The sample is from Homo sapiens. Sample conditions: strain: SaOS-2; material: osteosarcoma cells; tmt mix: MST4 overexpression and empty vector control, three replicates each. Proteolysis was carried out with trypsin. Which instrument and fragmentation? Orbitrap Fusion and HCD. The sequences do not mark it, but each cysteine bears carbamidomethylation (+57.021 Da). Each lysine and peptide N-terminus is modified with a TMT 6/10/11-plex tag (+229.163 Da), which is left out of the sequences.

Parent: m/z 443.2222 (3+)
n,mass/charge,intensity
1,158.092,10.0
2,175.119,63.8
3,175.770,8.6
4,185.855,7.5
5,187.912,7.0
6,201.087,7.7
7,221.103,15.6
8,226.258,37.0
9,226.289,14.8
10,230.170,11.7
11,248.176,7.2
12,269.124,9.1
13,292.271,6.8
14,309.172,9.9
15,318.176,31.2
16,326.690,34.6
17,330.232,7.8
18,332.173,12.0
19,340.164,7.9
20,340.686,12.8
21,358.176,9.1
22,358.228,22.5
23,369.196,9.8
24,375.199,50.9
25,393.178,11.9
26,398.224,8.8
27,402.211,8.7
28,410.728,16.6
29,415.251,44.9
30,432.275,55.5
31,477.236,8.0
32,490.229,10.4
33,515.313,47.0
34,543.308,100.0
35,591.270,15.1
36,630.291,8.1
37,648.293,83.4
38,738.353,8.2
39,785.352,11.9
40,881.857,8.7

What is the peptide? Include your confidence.
QGQHGTDAER
Estimated confidence: 0.99

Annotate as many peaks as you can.
| m/z | ion |
|---|---|
| 543.308 | b3 |
| 648.293 | y6 |
| 175.119 | y1 |
| 375.199 | y3 |
| 515.313 | a3 |
| 415.251 | b2 |
| 358.228 | b1 |
| 591.270 | y5 |
| 340.686 | b4 2+ |
| 332.173 | b4-NH3 2+ |
| 393.178 | y7 2+ |
| 785.352 | y7 |
| 230.170 | tag ion |
| 490.229 | y4 |
| 158.092 | y1-NH3 |
| 369.196 | b5 2+ |
| 358.176 | y3-NH3 |
| 398.224 | b2-NH3 |
| 630.291 | y6-H2O |
| 477.236 | b7 2+ |
| 330.232 | a1 |
| 201.087 | int. AE |

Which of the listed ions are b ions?
b1, b2, b3, b4, b5 and b7.

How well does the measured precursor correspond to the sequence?
The error is -2.4 ppm, given a calculated m/z of 443.2233.

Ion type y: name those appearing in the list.
y1, y3, y4, y5, y6 and y7.